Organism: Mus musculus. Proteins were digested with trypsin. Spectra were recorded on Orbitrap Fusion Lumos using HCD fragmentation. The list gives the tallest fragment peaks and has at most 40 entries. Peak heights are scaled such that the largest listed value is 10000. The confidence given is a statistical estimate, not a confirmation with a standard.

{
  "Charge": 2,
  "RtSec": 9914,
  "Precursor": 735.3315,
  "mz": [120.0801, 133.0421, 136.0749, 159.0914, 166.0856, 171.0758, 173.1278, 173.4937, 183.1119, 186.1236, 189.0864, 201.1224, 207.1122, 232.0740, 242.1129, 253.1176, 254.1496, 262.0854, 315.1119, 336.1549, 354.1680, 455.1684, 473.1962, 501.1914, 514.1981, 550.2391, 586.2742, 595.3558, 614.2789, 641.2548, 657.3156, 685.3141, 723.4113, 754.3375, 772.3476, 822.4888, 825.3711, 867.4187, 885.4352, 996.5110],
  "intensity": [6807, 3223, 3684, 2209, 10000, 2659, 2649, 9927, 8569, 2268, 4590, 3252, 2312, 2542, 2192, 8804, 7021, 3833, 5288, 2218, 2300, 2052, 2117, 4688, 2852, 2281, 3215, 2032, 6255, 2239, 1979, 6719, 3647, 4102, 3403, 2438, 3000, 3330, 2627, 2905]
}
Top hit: LSAPGC[Carbamidomethyl]WLAC[Carbamidomethyl]TSF
Confidence: high
PTMs: carbamidomethylation on C6 and carbamidomethylation on C10; Formula: C65H96N16O19S2; Precursor error: +0.4 ppm; Bond coverage: 8 of 12; Cleavage: one end was not made by the enzyme
Ions assigned:
| m/z | ion |
|---|---|
| 166.0856 | y1 |
| 253.1176 | y2 |
| 183.1119 | b2-H2O |
| 254.1496 | b3-H2O |
| 120.0801 | imm(F) |
| 685.3141 | internal-PGC[Carbamidomethyl]WLA |
| 614.2789 | internal-PGC[Carbamidomethyl]WL |
| 315.1119 | internal-PGC[Carbamidomethyl] |
| 501.1914 | internal-PGC[Carbamidomethyl]W |
| 189.0864 | internal-TS |
| 754.3375 | b7-H2O |
| 262.0854 | internal-C[Carbamidomethyl]T |
| 772.3476 | b7 |
| 867.4187 | b8-H2O |
| 201.1224 | b2 |
| 133.0421 | imm(C(cam)) |
| 586.2742 | b6 |
| 514.1981 | y4 |
| 171.0758 | internal-TS-H2O |
| 173.1278 | a2 |
| 885.4352 | b8 |
| 232.0740 | internal-AC[Carbamidomethyl] |
| 354.1680 | y3 |
| 336.1549 | y3-H2O |
| 159.0914 | imm(W) |